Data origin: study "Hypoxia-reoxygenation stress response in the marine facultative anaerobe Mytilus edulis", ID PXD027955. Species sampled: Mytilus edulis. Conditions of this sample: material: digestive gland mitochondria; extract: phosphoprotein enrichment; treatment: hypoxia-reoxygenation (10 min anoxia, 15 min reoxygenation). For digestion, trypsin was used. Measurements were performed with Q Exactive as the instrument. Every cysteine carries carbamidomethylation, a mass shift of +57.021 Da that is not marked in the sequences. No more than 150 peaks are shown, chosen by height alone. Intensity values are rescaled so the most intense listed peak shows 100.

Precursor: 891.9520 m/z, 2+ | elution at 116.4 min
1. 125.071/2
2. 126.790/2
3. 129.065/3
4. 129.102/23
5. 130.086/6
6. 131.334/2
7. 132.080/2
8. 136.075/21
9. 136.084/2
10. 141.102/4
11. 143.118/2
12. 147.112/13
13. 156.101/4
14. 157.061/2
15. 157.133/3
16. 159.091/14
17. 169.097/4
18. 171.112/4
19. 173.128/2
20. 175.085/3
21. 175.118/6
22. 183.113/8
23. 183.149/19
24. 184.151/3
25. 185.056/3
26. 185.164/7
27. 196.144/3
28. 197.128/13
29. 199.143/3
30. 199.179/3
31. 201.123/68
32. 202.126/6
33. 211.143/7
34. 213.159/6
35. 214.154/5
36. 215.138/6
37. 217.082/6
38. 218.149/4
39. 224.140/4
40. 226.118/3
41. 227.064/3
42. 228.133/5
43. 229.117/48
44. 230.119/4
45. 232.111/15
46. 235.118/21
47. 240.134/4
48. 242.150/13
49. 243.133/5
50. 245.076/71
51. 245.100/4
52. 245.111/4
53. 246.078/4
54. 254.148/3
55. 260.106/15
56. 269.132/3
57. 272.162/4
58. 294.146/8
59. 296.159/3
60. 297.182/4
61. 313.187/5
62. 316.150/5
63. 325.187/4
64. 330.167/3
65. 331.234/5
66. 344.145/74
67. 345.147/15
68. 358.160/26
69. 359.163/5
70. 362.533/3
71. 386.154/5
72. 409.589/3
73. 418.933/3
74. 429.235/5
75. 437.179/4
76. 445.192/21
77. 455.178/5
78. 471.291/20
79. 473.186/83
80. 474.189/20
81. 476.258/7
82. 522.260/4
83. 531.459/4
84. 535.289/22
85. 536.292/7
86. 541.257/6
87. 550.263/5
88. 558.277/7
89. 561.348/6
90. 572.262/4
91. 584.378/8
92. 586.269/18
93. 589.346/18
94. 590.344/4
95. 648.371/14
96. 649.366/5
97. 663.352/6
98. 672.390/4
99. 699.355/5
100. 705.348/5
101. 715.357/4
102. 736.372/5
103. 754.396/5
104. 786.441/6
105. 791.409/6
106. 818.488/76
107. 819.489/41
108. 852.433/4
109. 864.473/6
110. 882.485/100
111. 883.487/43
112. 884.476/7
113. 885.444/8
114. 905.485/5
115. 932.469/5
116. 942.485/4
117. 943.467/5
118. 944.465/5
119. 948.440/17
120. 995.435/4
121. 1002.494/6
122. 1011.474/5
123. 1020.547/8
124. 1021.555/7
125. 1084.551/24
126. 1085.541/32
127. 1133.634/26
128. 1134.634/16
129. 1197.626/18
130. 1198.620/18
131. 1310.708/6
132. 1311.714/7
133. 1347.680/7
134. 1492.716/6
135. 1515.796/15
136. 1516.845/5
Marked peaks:
  147.112 y1 +K
  294.146 y2 +M[Oxidation]
  535.289 y5 +GAL
  648.371 y6 +I
  882.485 y8 +PH
  1084.551 y10 +SD
  1197.626 y11 +L
  1310.708 y12 +I
  229.117 b2 +DL
  344.145 b3 +D
  473.186 b4 +E
  586.269 b5 +I
  699.355 b6 +L
  129.102 y1-H2O
  130.086 y1-NH3
  471.291 y5-CH4SO
  584.378 y6-CH4SO
  818.488 y8-CH4SO
  1020.547 y10-CH4SO
  1133.634 y11-CH4SO
  455.178 b4-H2O
  736.372 b14-H2O 2+
  201.123 a2
  316.150 a3
  445.192 a4
  558.277 a5
  242.150 int IGA
  358.160 int LDE
  429.235 int ILSD
  437.179 int SDPH
  476.258 int PHIGA
  589.346 int PHIGAL
  202.126 a2 13C
  230.119 b2 13C
  345.147 b3 13C
  359.163 int LDE 13C
  474.189 b4 13C
  536.292 y5 13C
  590.344 int PHIGAL 13C
  819.489 y8-CH4SO 13C
  883.487 y8 13C
  1021.555 y10-CH4SO 13C
  1134.634 y11-CH4SO 13C
  1198.620 y11 13C
  1311.714 y12 13C
Peptide call: DLDEILSDPHIGALM[Oxidation]K
Confidence: 99%
Other contenders: none found
Precursor error: +1.4 ppm | Matched intensity: 62% | Measured neutral mass: 1781.889 Da